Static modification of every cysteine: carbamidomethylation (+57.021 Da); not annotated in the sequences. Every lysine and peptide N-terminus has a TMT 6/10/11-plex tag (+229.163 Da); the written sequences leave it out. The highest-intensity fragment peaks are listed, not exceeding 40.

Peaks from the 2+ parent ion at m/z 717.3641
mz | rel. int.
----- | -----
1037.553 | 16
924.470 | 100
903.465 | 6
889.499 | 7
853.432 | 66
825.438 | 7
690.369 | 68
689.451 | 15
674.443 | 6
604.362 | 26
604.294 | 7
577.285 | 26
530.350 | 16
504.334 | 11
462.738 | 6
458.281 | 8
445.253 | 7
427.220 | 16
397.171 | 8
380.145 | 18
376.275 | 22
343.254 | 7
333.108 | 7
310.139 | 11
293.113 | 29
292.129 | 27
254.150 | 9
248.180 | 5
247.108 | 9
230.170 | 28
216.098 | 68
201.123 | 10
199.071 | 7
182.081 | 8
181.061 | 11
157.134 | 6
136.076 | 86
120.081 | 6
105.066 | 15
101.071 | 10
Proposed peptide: SMELYAISQY
Confidence: 0.99
Mass error: +1.8 ppm
Bonds covered: 7 of 9
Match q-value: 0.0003
Protein's organism: Oceanidesulfovibrio marinus
Neutral mass: 1432.714 Da
Cleavage: one end was not made by the enzyme
Residues whose order the peaks leave open: S1-E3
Fragment ions:
y1	182.081
y2	310.139
y3	397.171
b3	577.285
b4	690.369
b5	853.432
b6	924.470
b7	1037.553
y2-H2O	292.129
y2-NH3	293.113
y3-NH3	380.145
a5	825.438
internal IS	201.123
internal SQ	216.098
imm Q	101.071
imm Y	136.076
cleaved tag	230.170

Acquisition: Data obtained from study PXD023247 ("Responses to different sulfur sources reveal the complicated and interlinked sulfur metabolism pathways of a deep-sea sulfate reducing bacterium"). The material is from Oceanidesulfovibrio marinus. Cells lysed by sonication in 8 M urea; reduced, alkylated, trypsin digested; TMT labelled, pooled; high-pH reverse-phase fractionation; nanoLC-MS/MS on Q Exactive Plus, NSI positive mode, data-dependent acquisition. Enzyme used for proteolysis: trypsin. Note that the data were acquired on Q Exactive Plus with HCD fragmentation.